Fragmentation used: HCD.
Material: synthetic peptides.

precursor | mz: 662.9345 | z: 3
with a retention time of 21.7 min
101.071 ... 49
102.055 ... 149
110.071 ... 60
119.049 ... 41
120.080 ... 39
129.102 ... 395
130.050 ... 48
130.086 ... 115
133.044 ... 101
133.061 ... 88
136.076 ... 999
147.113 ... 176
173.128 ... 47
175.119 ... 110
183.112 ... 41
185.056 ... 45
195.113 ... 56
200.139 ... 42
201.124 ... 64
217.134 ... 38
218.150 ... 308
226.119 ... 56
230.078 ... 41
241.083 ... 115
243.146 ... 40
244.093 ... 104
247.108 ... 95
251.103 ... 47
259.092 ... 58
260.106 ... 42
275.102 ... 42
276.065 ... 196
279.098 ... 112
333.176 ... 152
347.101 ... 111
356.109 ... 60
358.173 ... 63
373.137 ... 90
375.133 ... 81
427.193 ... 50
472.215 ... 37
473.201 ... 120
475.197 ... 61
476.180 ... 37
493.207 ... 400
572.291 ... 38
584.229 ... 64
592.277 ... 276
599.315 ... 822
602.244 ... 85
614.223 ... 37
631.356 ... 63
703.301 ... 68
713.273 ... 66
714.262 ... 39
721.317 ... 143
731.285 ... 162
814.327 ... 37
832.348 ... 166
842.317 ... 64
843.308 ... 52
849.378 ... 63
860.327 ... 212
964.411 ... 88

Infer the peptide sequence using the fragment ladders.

Charge 3+ and m/z 662.9345 put the neutral mass of the precursor at 1985.782 Da.

Series: y; read from: C-terminus; start: water plus a proton (19.018):
y1 147.113: +128.095 = K
y2 218.150: +71.037 = A
y3 333.176: +115.026 = D
y4 493.207: +160.031 = C(+57.02)
y5 592.277: +99.070 = V
y6 721.317: +129.040 = E
y7 849.378: +128.061 = Q
y8 964.411: +115.033 = D
Beyond the last y ion, up to the whole peptide (MH+): 1022.38 = a gap (residues unknown)

b series from the N-terminal end, starting value H+ (1.007):
b2 243.146: +242.139 = a gap (could be E + L/I, or K + N, in either order)
b3 358.173: +115.027 = D
b4 473.201: +115.028 = D
b5 602.244: +129.043 = E
b6 731.285: +129.041 = E
b7 860.327: +129.042 = E

Between the cleavages of b 860.327 and y 964.411, by the precursor mass: 163.06 = Y

Together the steps give (242.139 Da)DDEEEYDQEVC(cam)DAK, with each open stretch written as its mass.

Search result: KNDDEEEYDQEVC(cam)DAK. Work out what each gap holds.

KN weighs 242.138, for the gap of 242.139.
Peptide mass: 1985.780 Da (calculated).

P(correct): 99%
Interpreted peaks:
101.071 imm Q
102.055 imm E
129.102 y(1)-H2O
130.086 y(1)-NH3
133.044 imm C(cam)
136.076 imm Y
147.113 y(1)
200.139 y(2)-H2O
201.124 y(2)-NH3
218.150 y(2)
226.119 b(2)-NH3
230.078 internal ND
241.083 internal EE-H2O
243.146 b(2)
244.093 internal DQ
247.108 y(4)++
251.103 internal YD-CO
259.092 internal EE
260.106 internal VC(cam)
276.065 internal C(cam)D
279.098 internal YD
333.176 y(3)
347.101 internal C(cam)DA
358.173 b(3)
373.137 internal DQE
375.133 internal VC(cam)D
473.201 b(4)
475.197 y(4)-H2O
476.180 y(4)-NH3
493.207 y(4)
584.229 b(5)-H2O
592.277 y(5)
602.244 b(5)
713.273 b(6)-H2O
714.262 b(6)-NH3
721.317 y(6)
731.285 b(6)
832.348 y(7)-NH3
842.317 b(7)-H2O
843.308 b(7)-NH3
849.378 y(7)
860.327 b(7)
964.411 y(8)